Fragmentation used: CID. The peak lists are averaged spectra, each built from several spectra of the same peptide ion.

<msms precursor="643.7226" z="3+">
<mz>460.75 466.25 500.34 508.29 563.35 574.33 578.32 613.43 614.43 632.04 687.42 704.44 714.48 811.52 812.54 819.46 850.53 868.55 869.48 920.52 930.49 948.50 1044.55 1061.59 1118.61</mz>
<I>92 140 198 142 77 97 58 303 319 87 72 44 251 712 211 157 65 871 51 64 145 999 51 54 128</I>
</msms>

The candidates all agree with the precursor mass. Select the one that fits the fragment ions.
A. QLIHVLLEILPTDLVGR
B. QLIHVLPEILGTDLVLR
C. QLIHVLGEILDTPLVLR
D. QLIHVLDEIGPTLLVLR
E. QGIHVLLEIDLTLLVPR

D fits best. In terms of matched b and y ions, the counts are 1 for A, 2 for B, 2 for C, 10 for D and 2 for E.

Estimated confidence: 99%
Peak labels: 466.25 = b8-NH3++; 500.34 = y4+; 574.33 = b5-NH3+; 613.43 = y5+; 687.42 = b6-NH3+; 704.44 = b6+; 714.48 = y6+; 811.52 = y7+; 812.54 = y7+ isotope; 819.46 = b7+; 850.53 = y8-H2O+; 868.55 = y8+; 869.48 = b16-NH3++; 920.52 = a8+; 930.49 = b8-H2O+; 948.50 = b8+; 1044.55 = b9-NH3+; 1061.59 = b9+; 1118.61 = b10+